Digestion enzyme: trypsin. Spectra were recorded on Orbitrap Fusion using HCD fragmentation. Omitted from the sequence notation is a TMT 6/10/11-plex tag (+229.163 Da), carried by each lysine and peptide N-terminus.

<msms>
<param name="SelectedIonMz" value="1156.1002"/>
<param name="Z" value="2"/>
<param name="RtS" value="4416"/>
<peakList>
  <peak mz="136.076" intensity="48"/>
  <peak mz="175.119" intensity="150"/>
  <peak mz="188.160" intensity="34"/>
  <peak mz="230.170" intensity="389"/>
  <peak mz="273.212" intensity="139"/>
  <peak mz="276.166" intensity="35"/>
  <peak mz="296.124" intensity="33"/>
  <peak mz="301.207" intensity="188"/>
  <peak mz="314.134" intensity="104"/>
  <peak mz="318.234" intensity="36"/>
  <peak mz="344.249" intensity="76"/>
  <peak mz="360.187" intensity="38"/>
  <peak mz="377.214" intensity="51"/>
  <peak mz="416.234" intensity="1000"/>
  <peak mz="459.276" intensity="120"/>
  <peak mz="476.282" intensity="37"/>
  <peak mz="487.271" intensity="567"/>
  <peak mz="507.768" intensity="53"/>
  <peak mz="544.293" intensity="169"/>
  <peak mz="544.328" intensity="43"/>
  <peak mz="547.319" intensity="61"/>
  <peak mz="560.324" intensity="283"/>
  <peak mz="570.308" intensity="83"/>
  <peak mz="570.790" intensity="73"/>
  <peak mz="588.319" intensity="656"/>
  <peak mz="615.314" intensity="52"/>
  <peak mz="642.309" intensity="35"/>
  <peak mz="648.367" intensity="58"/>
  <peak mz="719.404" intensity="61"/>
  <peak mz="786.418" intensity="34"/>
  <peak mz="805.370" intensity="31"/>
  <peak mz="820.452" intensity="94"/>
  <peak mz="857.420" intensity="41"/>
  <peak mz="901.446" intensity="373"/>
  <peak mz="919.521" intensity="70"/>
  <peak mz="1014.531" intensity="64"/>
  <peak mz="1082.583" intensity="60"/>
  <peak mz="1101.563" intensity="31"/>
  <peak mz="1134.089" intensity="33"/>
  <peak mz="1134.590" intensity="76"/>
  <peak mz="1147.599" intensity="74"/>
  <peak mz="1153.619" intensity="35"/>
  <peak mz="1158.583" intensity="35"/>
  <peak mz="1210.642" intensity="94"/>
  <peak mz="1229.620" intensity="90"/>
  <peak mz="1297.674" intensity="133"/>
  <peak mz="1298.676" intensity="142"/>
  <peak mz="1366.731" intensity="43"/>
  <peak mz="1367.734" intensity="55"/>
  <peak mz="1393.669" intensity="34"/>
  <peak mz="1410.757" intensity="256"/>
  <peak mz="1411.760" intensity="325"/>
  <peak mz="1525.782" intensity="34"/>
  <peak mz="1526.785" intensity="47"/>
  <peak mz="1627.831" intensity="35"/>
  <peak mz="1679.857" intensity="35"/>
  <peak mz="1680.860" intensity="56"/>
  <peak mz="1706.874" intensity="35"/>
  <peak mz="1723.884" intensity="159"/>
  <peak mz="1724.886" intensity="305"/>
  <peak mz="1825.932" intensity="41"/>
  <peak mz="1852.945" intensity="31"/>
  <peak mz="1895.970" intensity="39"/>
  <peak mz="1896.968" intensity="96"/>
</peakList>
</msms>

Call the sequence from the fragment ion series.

The uncharged mass of the precursor at m/z 1156.1002 (2+) is 2310.186 Da.

From a start of water plus a proton (19.018), the y ions read from the C-terminal end:
y1 175.119: +156.101 = R
y2 276.166: +101.047 = T
y3 377.214: +101.048 = T
y4 476.282: +99.068 = V
y5 547.319: +71.037 = A
y6 648.367: +101.048 = T
y7 719.404: +71.037 = A
y8 820.452: +101.048 = T
y9 919.521: +99.069 = V
y10 1082.583: +163.062 = Y
y11 1153.619: +71.036 = A
y12 1210.642: +57.023 = G
y13 1297.674: +87.032 = S
y14 1410.757: +113.083 = L/I
y15 1525.782: +115.025 = D
y17 1723.884: +198.102 = possibly P + T
y19 1895.970: +172.086 = possibly A + T
Gap between the last y ion and the whole peptide (MH+): 415.22 = possibly W, or A + D, or E + G, after taking off the terminal +229.16

Starting from a proton (1.007), the b series reads from the N-terminus:
b1 301.207: +300.200 = A with the terminal +229.16
b2 416.234: +115.027 = D
b3 487.271: +71.037 = A
b4 588.319: +101.048 = T
b6 786.418: +198.099 = possibly P + T
b7 901.446: +115.028 = D
b8 1014.531: +113.085 = L/I
b9 1101.563: +87.032 = S
b10 1158.583: +57.020 = G
b11 1229.620: +71.037 = A

Result: ADAT{198.099}DLSGAYVTATAVTTR, incomplete where a mass is shown. Each L may be isoleucine.

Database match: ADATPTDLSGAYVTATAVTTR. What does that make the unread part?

PT weighs 198.100, for the gap of 198.099.
Whole peptide: calculated 2310.191 Da, measured 2310.186.

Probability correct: 99%
Labelled peaks: Y immonium at 136.076, y1 at 175.119, whole tag at 230.170, a1 at 273.212, y2 at 276.166, int. PTD-H2O at 296.124, b1 at 301.207, int. PTD at 314.134, y3-NH3 at 360.187, y3 at 377.214, b2 at 416.234, a3 at 459.276, y4 at 476.282, b3 at 487.271, y5 at 547.319, a4 at 560.324, b4-H2O at 570.308, b4 at 588.319, y6 at 648.367, y7 at 719.404, b6 at 786.418, y8 at 820.452, b7 at 901.446, y9 at 919.521, b8 at 1014.531, y10 at 1082.583, b9 at 1101.563, p-NH3 2+ at 1147.599, y11 at 1153.619, b10 at 1158.583, y12 at 1210.642, b11 at 1229.620, y13 at 1297.674, y13 13C at 1298.676, y14 at 1410.757, y14 13C at 1411.760, y15 at 1525.782, y15 13C at 1526.785, y17 at 1723.884, y17 13C at 1724.886, y19 at 1895.970